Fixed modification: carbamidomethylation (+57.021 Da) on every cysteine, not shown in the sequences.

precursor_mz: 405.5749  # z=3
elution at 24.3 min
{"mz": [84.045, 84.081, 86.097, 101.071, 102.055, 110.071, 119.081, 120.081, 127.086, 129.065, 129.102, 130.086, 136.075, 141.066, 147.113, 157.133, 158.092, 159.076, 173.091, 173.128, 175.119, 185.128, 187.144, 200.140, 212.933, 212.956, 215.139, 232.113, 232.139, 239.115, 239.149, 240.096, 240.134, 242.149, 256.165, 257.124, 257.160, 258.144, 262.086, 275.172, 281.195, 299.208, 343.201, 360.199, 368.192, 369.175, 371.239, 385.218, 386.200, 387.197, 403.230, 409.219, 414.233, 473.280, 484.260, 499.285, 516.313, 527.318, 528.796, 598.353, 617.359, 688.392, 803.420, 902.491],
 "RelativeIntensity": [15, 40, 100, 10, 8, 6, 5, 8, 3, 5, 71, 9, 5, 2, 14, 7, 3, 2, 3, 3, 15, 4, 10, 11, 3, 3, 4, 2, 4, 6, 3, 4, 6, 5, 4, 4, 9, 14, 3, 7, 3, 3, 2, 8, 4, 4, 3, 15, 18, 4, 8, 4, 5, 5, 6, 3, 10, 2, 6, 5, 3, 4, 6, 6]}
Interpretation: LAKVDATIQQK
Confidence: 0.99
Molecular formula: C53H95N15O17
Cleavages seen: 9 of 10
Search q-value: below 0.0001
Protein: Protein disulfide-isomerase (DPMN_032325, A0A9D4M3R1)
Position in protein: 79-89
Taxon: Dreissena polymorpha
Order taken from the database: L1-A2
Annotated peaks:
  84.05 imm. Q-NH3
  84.08 imm. K-NH3
  86.10 imm. L/I
  101.07 imm. Q
  129.10 y1-H2O
  130.09 y1-NH3
  147.11 y1
  157.13 a2
  185.13 b2
  257.16 y2-H2O
  258.14 y2-NH3
  275.17 y2
  299.21 int(AKV)
  385.22 y3-H2O
  386.20 y3-NH3
  403.23 y3
  414.23 int(AKVD)
  499.29 y4-NH3
  516.31 y4
  527.32 b5
  598.35 b6
  617.36 y5
  688.39 y6
  803.42 y7
  902.49 y8

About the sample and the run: The sample derives from Dreissena polymorpha. The proteins were cleaved with trypsin. Instrument: Q Exactive HF.